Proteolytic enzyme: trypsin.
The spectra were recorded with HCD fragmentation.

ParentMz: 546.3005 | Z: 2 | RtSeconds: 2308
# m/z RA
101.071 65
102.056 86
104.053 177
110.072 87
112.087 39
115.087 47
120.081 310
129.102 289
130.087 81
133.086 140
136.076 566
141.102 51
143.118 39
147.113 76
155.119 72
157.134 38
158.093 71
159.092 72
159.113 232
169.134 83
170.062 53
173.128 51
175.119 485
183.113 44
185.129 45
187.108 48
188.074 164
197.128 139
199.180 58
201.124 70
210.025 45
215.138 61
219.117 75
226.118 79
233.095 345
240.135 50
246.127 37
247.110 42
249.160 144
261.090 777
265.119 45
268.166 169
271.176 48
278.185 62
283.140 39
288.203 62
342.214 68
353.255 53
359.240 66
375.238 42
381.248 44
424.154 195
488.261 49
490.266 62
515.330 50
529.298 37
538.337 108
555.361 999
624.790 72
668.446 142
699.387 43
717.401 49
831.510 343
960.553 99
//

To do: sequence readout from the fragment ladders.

The precursor's neutral mass is 1090.586 Da, given m/z 546.3005 and charge 2+.

y series | from C-terminus | start H2O + H+ (19.018):
y1 175.119: +156.101 = R
y2 288.203: +113.084 = L/I
y3 359.240: +71.037 = A
y5 555.361: +196.121 = tentatively P + V, order unknown
y6 668.446: +113.085 = L/I
y7 831.510: +163.064 = Y
y8 960.553: +129.043 = E
Gap from the last y ion to MH+: 131.04 = M

We read the b series from the N-terminus, starting from a proton (1.007):
b2 261.090: +260.083 = tentatively E + M, order unknown
b3 424.154: +163.064 = Y

What the steps support is MEYL[196.121 Da]ALR; they leave the rest open. I and L are not distinguished.

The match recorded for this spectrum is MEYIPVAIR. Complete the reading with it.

196.121: PV, 196.121 by calculation
Total: 1090.585 Da calculated, 1090.586 Da from the precursor.

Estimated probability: 99%
Peaks accounted for:
555.361: y_5+
261.090: b_2+
136.076: immonium Y
175.119: y_1+
233.095: a_2+
831.510: y_7+
424.154: b_3+
104.053: immonium M
268.166: int PVA
668.446: y_6+
197.128: int PV
538.337: y_5-NH3+
960.553: y_8+
102.056: immonium E
169.134: int PV-CO
158.093: y_1-NH3+
342.214: y_3-NH3+
359.240: y_3+
288.203: y_2+
278.185: y_5++
271.176: y_2-NH3+
185.129: int AI
381.248: int IPVA
112.087: immonium R-NH3
157.134: int AI-CO